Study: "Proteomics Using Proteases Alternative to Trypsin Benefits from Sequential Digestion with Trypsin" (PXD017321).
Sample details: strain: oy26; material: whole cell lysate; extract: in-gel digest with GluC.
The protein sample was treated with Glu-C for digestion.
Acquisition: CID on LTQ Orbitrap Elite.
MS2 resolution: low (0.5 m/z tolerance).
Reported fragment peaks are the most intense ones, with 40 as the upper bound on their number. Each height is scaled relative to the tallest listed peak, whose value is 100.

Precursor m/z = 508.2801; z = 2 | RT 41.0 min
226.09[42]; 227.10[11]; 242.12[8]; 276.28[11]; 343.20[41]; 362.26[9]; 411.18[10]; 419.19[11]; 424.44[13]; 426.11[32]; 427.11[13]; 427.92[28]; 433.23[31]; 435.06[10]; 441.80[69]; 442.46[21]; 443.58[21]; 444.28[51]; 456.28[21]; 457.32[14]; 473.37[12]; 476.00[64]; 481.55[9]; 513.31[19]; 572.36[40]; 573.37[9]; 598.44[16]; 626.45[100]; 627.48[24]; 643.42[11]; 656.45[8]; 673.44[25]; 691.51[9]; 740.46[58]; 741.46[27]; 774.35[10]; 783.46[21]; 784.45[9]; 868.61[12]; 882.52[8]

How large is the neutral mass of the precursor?
In daltons, 1014.546, from (m/z − 1.00728) × 2.

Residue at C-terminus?
Glutamate, symbol E.

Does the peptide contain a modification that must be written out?
None.

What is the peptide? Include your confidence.
RADLGLNKE
Assignment confidence: 99%

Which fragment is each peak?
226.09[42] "unknown"; 227.10[11] "unknown"; 242.12[8] "unknown"; 276.28[11] "y2+"; 343.20[41] "b3+"; 362.26[9] "unknown"; 411.18[10] "unknown"; 419.19[11] "unknown"; 424.44[13] "unknown"; 426.11[32] "unknown"; 427.11[13] "unknown"; 427.92[28] "unknown"; 433.23[31] "unknown"; 435.06[10] "unknown"; 441.80[69] "unknown"; 442.46[21] "unknown"; 443.58[21] "unknown"; 444.28[51] "unknown"; 456.28[21] "b4+"; 457.32[14] "unknown"; 473.37[12] "unknown"; 476.00[64] "unknown"; 481.55[9] "unknown"; 513.31[19] "b5+"; 572.36[40] "unknown"; 573.37[9] "unknown"; 598.44[16] "a6+"; 626.45[100] "b6+"; 627.48[24] "b6+ 13C"; 643.42[11] "unknown"; 656.45[8] "y6-NH3+"; 673.44[25] "y6+"; 691.51[9] "unknown"; 740.46[58] "b7+"; 741.46[27] "b7+ 13C"; 774.35[10] "unknown"; 783.46[21] "unknown"; 784.45[9] "unknown"; 868.61[12] "b8+"; 882.52[8] "unknown"